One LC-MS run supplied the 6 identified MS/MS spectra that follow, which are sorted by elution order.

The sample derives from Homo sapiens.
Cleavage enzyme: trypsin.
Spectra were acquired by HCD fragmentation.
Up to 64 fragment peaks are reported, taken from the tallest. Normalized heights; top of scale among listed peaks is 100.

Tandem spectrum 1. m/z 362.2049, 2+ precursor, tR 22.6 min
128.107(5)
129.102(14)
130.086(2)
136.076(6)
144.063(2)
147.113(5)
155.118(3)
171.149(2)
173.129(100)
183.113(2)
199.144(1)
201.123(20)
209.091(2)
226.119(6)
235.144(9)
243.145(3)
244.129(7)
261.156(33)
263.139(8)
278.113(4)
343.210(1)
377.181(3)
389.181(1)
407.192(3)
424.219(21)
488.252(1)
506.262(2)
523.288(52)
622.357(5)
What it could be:
- TVVYNK, probability 99%
Formula: C33H54N8O10; Source protein: Sideroflexin-5 (SFXN5, Q8TD22)
Identified fragments:
| m/z | ion |
|---|---|
| 147.11 | y1 |
| 261.16 | y2 |
| 424.22 | y3 |
| 523.29 | y4 |
| 622.36 | y5 |
| 201.12 | b2 |
| 129.10 | y1-H2O |
| 130.09 | y1-NH3 |
| 243.15 | y2-H2O |
| 244.13 | y2-NH3 |
| 407.19 | y3-NH3 |
| 506.26 | y4-NH3 |
| 183.11 | b2-H2O |
| 173.13 | a2 |
| 171.15 | internal VV-CO |
| 199.14 | internal VV |
| 235.14 | internal VY-CO |
| 263.14 | internal VY |
| 278.11 | internal YN |
| 377.18 | internal VYN |
| 136.08 | Y immonium |

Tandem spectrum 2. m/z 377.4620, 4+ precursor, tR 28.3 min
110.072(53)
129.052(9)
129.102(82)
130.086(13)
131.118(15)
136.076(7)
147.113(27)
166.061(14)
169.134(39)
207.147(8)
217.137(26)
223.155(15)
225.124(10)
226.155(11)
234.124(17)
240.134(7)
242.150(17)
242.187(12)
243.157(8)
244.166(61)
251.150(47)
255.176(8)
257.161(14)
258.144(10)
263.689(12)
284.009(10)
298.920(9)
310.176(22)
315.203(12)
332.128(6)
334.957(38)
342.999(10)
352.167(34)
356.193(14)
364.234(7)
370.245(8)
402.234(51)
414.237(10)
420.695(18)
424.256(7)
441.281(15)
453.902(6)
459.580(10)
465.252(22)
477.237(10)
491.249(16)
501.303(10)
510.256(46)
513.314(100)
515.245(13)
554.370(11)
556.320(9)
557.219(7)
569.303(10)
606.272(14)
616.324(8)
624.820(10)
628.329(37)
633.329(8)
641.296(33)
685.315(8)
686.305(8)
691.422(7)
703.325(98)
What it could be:
- IKQAILHPDTNEK, probability 99%
Formula: C66H111N19O21; Source protein: Sideroflexin-5 (SFXN5, Q8TD22)
Identified fragments:
| m/z | ion |
|---|---|
| 147.11 | y1 |
| 491.25 | y4 |
| 606.27 | y5 |
| 703.33 | y6 |
| 352.17 | y6^2+ |
| 420.70 | y7^2+ |
| 477.24 | y8^2+ |
| 356.19 | y9^3+ |
| 569.30 | y10^2+ |
| 633.33 | y11^2+ |
| 465.25 | y12^3+ |
| 242.19 | b2 |
| 370.25 | b3 |
| 441.28 | b4 |
| 554.37 | b5 |
| 129.10 | y1-H2O |
| 130.09 | y1-NH3 |
| 258.14 | y2-H2O |
| 685.32 | y6-H2O |
| 686.31 | y6-NH3 |
| 624.82 | y11-NH3^2+ |
| 424.26 | b4-NH3 |
| 364.23 | internal ILH |
| 557.22 | internal PDTNE |
| 110.07 | H immonium |

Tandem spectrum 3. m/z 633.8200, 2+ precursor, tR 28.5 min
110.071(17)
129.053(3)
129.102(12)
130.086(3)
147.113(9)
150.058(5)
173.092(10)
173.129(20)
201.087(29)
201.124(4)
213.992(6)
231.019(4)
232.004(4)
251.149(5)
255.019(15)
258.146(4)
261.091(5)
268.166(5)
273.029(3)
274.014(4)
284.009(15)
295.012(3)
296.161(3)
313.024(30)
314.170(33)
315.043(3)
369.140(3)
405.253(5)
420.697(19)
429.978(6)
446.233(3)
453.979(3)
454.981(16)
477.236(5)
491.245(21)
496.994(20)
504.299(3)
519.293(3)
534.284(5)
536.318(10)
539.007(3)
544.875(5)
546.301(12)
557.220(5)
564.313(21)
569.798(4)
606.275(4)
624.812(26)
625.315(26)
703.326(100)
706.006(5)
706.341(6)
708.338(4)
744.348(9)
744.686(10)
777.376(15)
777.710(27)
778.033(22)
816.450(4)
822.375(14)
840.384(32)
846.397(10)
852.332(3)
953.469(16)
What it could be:
- Q(+0.98)AILHPDTNEK, probability 99%
Formula: C54H87N15O20; Source protein: Sideroflexin-5 (SFXN5, Q8TD22)
Identified fragments:
| m/z | ion |
|---|---|
| 147.11 | y1 |
| 491.25 | y4 |
| 606.28 | y5 |
| 703.33 | y6 |
| 840.38 | y7 |
| 420.70 | y7^2+ |
| 953.47 | y8 |
| 477.24 | y8^2+ |
| 201.09 | b2 |
| 314.17 | b3 |
| 564.31 | b5 |
| 129.10 | y1-H2O |
| 130.09 | y1-NH3 |
| 258.15 | y2-H2O |
| 822.38 | y7-H2O |
| 296.16 | b3-H2O |
| 546.30 | b5-H2O |
| 173.09 | a2 |
| 536.32 | a5 |
| 624.81 | precursor-H2O^2+ |
| 251.15 | internal LH |
| 557.22 | internal PDTNE |
| 110.07 | H immonium |
| 625.32 | precursor-H2O^2+ isotope |

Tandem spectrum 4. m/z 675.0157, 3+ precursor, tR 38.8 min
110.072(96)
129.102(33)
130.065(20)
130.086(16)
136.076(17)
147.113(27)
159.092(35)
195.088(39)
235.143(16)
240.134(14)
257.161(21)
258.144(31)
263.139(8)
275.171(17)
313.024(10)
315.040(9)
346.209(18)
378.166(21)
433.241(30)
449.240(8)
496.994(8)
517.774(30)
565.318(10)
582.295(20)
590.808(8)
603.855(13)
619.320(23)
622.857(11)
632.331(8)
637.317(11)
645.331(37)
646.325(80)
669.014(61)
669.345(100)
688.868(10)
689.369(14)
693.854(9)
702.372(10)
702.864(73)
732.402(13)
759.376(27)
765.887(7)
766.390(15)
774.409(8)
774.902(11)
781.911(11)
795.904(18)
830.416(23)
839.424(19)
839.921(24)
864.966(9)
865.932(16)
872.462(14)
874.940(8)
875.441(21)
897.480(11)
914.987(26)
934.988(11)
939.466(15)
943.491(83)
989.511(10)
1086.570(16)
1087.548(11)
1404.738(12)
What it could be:
- HGTLRPGVTN(+0.98)EQLWSAQK, probability 99%
Formula: C88H139N27O28; Source protein: Sideroflexin-5 (SFXN5, Q8TD22)
Identified fragments:
| m/z | ion |
|---|---|
| 147.11 | y1 |
| 275.17 | y2 |
| 346.21 | y3 |
| 433.24 | y4 |
| 619.32 | y5 |
| 732.40 | y6 |
| 989.51 | y8 |
| 914.99 | y16^2+ |
| 943.49 | y17^2+ |
| 195.09 | b2 |
| 565.32 | b5 |
| 517.77 | b10^2+ |
| 582.30 | b11^2+ |
| 646.33 | b12^2+ |
| 1404.74 | b13 |
| 702.86 | b13^2+ |
| 795.90 | b14^2+ |
| 839.42 | b15^2+ |
| 874.94 | b16^2+ |
| 129.10 | y1-H2O |
| 130.09 | y1-NH3 |
| 257.16 | y2-H2O |
| 258.14 | y2-NH3 |
| 934.99 | y17-NH3^2+ |
| 702.37 | b7-NH3 |
| 637.32 | b12-H2O^2+ |
| 693.85 | b13-H2O^2+ |
| 830.42 | b15-H2O^2+ |
| 865.93 | b16-H2O^2+ |
| 669.01 | precursor-H2O^3+ |
| 669.35 | precursor-NH3^3+ |
| 110.07 | H immonium |
| 159.09 | W immonium |
| 839.92 | b15^2+ isotope |

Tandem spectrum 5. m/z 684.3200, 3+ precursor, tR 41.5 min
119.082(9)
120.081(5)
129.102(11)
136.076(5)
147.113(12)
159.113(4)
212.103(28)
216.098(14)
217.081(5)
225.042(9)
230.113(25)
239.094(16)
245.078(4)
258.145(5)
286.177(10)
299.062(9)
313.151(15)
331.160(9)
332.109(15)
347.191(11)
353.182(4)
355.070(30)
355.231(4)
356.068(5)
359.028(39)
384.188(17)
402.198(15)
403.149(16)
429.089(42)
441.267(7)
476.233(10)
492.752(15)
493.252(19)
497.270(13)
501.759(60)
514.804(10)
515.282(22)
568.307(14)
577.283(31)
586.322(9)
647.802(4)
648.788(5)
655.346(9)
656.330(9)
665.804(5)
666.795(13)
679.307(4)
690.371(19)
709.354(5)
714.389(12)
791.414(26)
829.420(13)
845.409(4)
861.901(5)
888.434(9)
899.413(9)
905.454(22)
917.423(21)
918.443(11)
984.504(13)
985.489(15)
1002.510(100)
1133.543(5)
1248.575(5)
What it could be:
- TQTAIASEDMPNTLTEAEK via the M+1 peak, probability 90%
Formula: C84H140N22O35S; Source protein: Spectrin beta chain, non-erythrocytic 1 (SPTBN1, Q01082)
Identified fragments:
| m/z | ion |
|---|---|
| 147.11 | y1 |
| 347.19 | y3 |
| 476.23 | y4 |
| 577.28 | y5 |
| 690.37 | y6 |
| 791.41 | y7 |
| 905.45 | y8 |
| 1002.51 | y9 |
| 501.76 | y9^2+ |
| 1133.54 | y10 |
| 1248.58 | y11 |
| 230.11 | b2 |
| 331.16 | b3 |
| 402.20 | b4 |
| 515.28 | b5 |
| 586.32 | b6 |
| 917.42 | b9 |
| 129.10 | y1-H2O |
| 258.15 | y2-H2O |
| 888.43 | y8-NH3 |
| 984.50 | y9-H2O |
| 985.49 | y9-NH3 |
| 492.75 | y9-H2O^2+ |
| 212.10 | b2-H2O |
| 313.15 | b3-H2O |
| 384.19 | b4-H2O |
| 497.27 | b5-H2O |
| 568.31 | b6-H2O |
| 655.35 | b7-H2O |
| 656.33 | b7-NH3 |
| 899.41 | b9-H2O |
| 216.10 | internal NT |
| 217.08 | internal SE |
| 245.08 | internal ED |
| 286.18 | internal TAI |
| 332.11 | internal SED |
| 493.25 | y9-H2O^2+ isotope |

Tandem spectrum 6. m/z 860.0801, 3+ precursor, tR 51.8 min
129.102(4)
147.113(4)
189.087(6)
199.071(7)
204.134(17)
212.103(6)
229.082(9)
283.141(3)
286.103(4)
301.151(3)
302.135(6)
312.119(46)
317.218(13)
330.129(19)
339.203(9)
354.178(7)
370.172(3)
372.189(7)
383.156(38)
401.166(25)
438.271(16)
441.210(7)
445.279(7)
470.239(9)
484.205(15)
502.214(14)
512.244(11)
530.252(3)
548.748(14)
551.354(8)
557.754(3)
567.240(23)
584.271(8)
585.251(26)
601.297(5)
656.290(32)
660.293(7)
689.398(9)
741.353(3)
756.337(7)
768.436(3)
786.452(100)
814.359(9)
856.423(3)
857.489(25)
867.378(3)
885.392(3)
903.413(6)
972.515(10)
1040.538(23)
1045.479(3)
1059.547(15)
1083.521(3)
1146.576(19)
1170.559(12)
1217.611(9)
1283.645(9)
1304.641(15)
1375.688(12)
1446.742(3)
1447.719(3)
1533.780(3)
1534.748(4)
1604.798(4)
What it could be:
- (+42.01)-ADTATTASAAAASAASASSDAPPFQLGK, probability 99%
Formula: C108H172N30O43; Source protein: Sideroflexin-5 (SFXN5, Q8TD22)
Identified fragments:
| m/z | ion |
|---|---|
| 147.11 | y1 |
| 204.13 | y2 |
| 317.22 | y3 |
| 445.28 | y4 |
| 689.40 | y6 |
| 786.45 | y7 |
| 857.49 | y8 |
| 972.52 | y9 |
| 1059.55 | y10 |
| 1146.58 | y11 |
| 1217.61 | y12 |
| 1304.64 | y13 |
| 1375.69 | y14 |
| 1604.80 | y17 |
| 229.08 | b2 |
| 330.13 | b3 |
| 401.17 | b4 |
| 502.21 | b5 |
| 903.41 | b10 |
| 1045.48 | b12 |
| 129.10 | y1-H2O |
| 312.12 | b3-H2O |
| 383.16 | b4-H2O |
| 484.21 | b5-H2O |
| 585.25 | b6-H2O |
| 656.29 | b7-H2O |
| 814.36 | b9-H2O |
| 885.39 | b10-H2O |
| 302.14 | a3 |
| 301.15 | internal ASAA |
| 470.24 | internal PPFQ |